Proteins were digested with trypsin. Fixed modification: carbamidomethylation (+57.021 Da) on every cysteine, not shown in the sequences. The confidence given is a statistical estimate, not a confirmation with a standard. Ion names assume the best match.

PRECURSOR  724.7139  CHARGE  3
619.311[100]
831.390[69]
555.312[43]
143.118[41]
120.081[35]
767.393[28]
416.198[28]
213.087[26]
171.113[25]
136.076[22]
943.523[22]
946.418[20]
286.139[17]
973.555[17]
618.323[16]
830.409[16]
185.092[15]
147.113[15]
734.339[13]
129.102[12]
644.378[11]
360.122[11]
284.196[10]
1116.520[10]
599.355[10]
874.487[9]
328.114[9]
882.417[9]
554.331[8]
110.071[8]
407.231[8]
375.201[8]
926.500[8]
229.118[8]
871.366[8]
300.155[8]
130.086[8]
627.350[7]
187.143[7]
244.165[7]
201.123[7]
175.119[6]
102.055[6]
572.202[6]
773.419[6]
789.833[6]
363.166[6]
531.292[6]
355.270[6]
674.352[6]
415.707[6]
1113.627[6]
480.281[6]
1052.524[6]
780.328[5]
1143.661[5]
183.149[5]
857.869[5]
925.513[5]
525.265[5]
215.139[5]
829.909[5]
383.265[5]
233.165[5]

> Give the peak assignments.
| m/z | ion |
|---|---|
| 147.11 | y1 +K |
| 407.23 | y3 +M(+15.99)I |
| 619.31 | y5 +PN(+0.98) |
| 734.34 | y6 +D |
| 831.39 | y7 +P |
| 416.20 | y7 2+ |
| 946.42 | y8 +D |
| 1116.52 | y10 +GI |
| 171.11 | b2 +IG |
| 284.20 | b3 +L |
| 383.27 | b4 +V |
| 644.38 | b6 +NF |
| 943.52 | b9 +LEG |
| 1113.63 | b11 +IG |
| 129.10 | y1-H2O |
| 130.09 | y1-NH3 |
| 555.31 | y5-CH4SO |
| 767.39 | y7-CH4SO |
| 882.42 | y8-CH4SO |
| 1052.52 | y10-CH4SO |
| 829.91 | y15-NH3 2+ |
| 480.28 | b5-NH3 |
| 627.35 | b6-NH3 |
| 925.51 | b9-H2O |
| 926.50 | b9-NH3 |
| 143.12 | a2 |
| 355.27 | a4 |
| 185.09 | internal-DP-CO |
| 201.12 | internal-ID-CO |
| 213.09 | internal-DP |
| 229.12 | internal-ID |
| 286.14 | internal-GID |
| 300.16 | internal-LEG |
| 328.11 | internal-DPD |
| 360.12 | internal-PN(+0.98)M(+15.99) |
| 375.20 | internal-NFL |
| 572.20 | internal-PDPN(+0.98)M(+15.99) |
| 102.06 | imm. E |
| 120.08 | imm. F |

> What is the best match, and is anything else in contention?
* IGLVNFLEGIGIDPDPN(+0.98)M(+15.99)IK: 95%

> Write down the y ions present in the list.
y1, y3, y5, y6, y7, y8 and y10.

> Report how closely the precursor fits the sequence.
Theoretical m/z 724.7134; mass error +0.7 ppm.

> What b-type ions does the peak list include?
b2, b3, b4, b6, b9 and b11.

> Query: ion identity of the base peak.
It is y5 at m/z 619.311: the last 5 residues (PNMIK), charge 1+.